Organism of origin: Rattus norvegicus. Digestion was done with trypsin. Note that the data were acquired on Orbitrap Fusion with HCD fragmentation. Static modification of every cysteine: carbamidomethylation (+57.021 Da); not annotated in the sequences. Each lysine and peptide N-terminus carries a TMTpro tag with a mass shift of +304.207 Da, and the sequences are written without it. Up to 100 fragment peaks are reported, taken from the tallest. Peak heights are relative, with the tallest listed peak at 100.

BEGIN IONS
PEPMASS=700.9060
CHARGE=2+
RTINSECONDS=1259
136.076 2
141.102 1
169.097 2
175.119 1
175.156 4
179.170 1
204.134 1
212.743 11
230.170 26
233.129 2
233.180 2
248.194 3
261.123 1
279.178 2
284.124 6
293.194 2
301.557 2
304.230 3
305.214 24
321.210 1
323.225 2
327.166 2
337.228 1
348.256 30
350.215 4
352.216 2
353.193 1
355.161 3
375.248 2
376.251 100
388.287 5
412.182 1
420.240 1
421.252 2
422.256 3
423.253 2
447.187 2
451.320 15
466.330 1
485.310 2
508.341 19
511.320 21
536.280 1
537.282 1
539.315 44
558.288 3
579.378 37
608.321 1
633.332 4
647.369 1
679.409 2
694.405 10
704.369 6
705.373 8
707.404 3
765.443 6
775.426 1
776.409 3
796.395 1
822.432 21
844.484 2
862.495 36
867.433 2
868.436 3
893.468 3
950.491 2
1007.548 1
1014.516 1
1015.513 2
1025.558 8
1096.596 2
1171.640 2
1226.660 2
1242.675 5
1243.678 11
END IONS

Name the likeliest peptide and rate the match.
AYPADAGK (confidence 99%)

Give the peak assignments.
136.076 [Imm-Y]; 141.102 [int PA-CO]; 169.097 [int PA]; 233.129 [int YP-CO]; 261.123 [int YP]; 284.124 [int PAD]; 305.214 [tag ion]; 348.256 [a1+]; 355.161 [int PADA]; 376.251 [b1+]; 412.182 [int PADAG]; 447.187 [int YPAD]; 451.320 [y1+]; 508.341 [y2+]; 511.320 [a2+]; 539.315 [b2+]; 579.378 [y3+]; 679.409 [a4+]; 694.405 [y4+]; 707.404 [b4+]; 765.443 [y5+]; 822.432 [b5+]; 844.484 [y6-H2O+]; 862.495 [y6+]; 893.468 [b6+]; 950.491 [b7+]; 1007.548 [y7-H2O+]; 1025.558 [y7+]

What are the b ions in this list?
b1, b2, b4, b5, b6 and b7.

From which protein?
Rab3 GTPase-activating protein catalytic subunit (Fragments) (Rab3gap1, P69735), residues 338 to 345 (not unique: other genes encoding it, 1).